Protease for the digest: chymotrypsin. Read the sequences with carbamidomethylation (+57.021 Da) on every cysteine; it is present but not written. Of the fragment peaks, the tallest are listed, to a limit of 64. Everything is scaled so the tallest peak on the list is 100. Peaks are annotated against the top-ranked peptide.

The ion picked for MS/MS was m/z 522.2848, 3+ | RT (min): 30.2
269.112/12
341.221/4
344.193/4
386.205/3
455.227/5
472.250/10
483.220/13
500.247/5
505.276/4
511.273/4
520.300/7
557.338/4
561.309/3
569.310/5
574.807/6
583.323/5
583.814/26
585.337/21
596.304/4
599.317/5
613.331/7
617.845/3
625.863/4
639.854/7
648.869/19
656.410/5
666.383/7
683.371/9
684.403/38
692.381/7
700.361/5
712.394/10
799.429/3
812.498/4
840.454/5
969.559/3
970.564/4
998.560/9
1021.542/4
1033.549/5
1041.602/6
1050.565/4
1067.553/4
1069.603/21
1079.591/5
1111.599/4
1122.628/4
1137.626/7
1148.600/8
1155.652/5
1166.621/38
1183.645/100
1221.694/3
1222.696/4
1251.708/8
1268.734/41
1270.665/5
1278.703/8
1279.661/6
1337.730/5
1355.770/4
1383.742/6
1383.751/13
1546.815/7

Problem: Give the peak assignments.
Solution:
y2 269.112
int. QLV 341.221
b4 344.193
int. KGEA 386.205
b5-NH3 455.227
b5 472.250
a6 557.338
b12-H2O++ 583.323
b12-NH3++ 583.814
b6 585.337
b13-H2O++ 639.854
b13++ 648.869
a7 656.410
b7-H2O 666.383
b14-H2O++ 683.371
b7 684.403
b14++ 692.381
b8 812.498
a10 970.564
b10 998.560
a11 1041.602
b11 1069.603
a12 1155.652
b12-NH3 1166.621
b12 1183.645
b13-H2O 1278.703
a14 1355.770
b14 1383.751

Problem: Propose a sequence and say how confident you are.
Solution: {"GSAKQLVKGEANISY": "99%"}